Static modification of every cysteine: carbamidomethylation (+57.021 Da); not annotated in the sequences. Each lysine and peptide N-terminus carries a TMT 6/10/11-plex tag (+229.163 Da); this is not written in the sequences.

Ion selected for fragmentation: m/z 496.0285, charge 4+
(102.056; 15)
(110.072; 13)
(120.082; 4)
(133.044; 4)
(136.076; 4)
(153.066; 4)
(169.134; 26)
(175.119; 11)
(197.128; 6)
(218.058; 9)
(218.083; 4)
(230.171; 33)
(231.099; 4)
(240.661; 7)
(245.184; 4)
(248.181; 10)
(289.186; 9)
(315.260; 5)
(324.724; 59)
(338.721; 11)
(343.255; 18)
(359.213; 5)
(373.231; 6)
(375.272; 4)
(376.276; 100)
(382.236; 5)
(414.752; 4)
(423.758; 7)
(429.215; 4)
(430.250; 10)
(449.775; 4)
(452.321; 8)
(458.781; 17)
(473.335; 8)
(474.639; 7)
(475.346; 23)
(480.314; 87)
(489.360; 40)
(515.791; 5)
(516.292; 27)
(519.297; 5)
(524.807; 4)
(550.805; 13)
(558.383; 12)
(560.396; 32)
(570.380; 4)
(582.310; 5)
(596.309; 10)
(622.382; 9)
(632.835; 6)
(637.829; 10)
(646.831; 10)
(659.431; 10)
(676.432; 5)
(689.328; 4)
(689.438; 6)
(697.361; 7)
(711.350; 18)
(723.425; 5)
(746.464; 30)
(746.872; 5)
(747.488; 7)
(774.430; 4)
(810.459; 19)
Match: EAEKDCTEALK
Confidence in the match: very high
Mods: only the fixed ones
Calculated monoisotopic mass: 1980.0806 Da
Protein: Mitochondrial import receptor subunit TOM34 (Tomm34, Q3KRD5)
Taxon: Rattus norvegicus
Measured neutral mass: 1980.085 Da
Residues the ladder does not order: E3-K4
Assigned peaks:
(102.056; 15) "Imm-E"
(110.072; 13) "?"
(120.082; 4) "?"
(133.044; 4) "Imm-C(cam)"
(136.076; 4) "?"
(153.066; 4) "?"
(169.134; 26) "?"
(175.119; 11) "?"
(197.128; 6) "?"
(218.058; 9) "?"
(218.083; 4) "?"
(230.171; 33) "tag ion"
(231.099; 4) "?"
(240.661; 7) "?"
(245.184; 4) "y(2)++"
(248.181; 10) "?"
(289.186; 9) "?"
(315.260; 5) "?"
(324.724; 59) "?"
(338.721; 11) "?"
(343.255; 18) "?"
(359.213; 5) "b(1)"
(373.231; 6) "?"
(375.272; 4) "?"
(376.276; 100) "y(1)"
(382.236; 5) "?"
(414.752; 4) "?"
(423.758; 7) "?"
(429.215; 4) "?"
(430.250; 10) "b(2)"
(449.775; 4) "b(4)-H2O++"
(452.321; 8) "?"
(458.781; 17) "b(4)++"
(473.335; 8) "?"
(474.639; 7) "?"
(475.346; 23) "?"
(480.314; 87) "?"
(489.360; 40) "y(2)"
(515.791; 5) "?"
(516.292; 27) "b(5)++"
(519.297; 5) "?"
(524.807; 4) "?"
(550.805; 13) "?"
(558.383; 12) "?"
(560.396; 32) "y(3)"
(570.380; 4) "?"
(582.310; 5) "?"
(596.309; 10) "b(6)++"
(622.382; 9) "?"
(632.835; 6) "?"
(637.829; 10) "b(7)-H2O++"
(646.831; 10) "b(7)++"
(659.431; 10) "?"
(676.432; 5) "?"
(689.328; 4) "?"
(689.438; 6) "y(4)"
(697.361; 7) "?"
(711.350; 18) "b(8)++"
(723.425; 5) "?"
(746.464; 30) "?"
(746.872; 5) "b(9)++"
(747.488; 7) "?"
(774.430; 4) "?"
(810.459; 19) "?"

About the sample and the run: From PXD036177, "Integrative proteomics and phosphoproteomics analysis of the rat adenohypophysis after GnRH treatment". Taxon: Rattus norvegicus. The sample: material: adenohypophysis; multiplexed conditions: negative control and GnRH (gonadorelin) treated. Proteins were subjected to digestion with trypsin. These are HCD spectra acquired on Q Exactive HF.